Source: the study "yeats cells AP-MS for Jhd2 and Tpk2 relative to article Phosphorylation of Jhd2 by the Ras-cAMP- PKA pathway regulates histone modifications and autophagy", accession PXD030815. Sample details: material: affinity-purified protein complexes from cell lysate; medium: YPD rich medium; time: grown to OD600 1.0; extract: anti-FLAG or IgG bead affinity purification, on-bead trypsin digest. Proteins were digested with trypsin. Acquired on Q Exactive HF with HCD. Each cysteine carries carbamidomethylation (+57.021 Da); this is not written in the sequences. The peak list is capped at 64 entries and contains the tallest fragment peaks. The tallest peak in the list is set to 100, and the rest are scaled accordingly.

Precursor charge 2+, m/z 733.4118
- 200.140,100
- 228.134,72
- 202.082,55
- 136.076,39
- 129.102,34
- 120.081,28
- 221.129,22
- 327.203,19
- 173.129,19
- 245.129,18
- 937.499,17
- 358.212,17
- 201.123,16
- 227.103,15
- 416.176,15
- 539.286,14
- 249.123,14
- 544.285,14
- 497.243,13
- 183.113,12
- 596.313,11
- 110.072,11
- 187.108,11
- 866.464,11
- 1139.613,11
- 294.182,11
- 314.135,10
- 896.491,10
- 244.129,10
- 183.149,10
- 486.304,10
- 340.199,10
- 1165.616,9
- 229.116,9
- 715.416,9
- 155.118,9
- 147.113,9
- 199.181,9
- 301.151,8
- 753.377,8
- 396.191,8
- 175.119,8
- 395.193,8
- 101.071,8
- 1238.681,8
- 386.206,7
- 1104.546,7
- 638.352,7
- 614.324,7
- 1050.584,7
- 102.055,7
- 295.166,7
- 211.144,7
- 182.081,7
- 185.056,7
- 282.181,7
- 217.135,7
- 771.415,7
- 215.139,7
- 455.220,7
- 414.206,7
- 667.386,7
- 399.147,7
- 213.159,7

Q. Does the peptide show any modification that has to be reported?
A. Nope.

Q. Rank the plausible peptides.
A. NIVSGVAGTKPFIY
Match confidence: very likely, 90%

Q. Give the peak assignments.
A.
Imm-F	120.081
Imm-Y	136.076
y1	182.081
a2	200.140
b2	228.134
int(VSG)	244.129
y2	295.166
b3	327.203
int(PFI)	358.212
y4	539.286
y5	667.386
y8	896.491
y11	1139.613
y12	1238.681

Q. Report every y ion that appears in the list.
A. y1, y2, y4, y5, y8, y11 and y12.

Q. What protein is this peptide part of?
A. Ceramide-binding protein SVF1 (SVF1, Q05515), residues 425 to 438.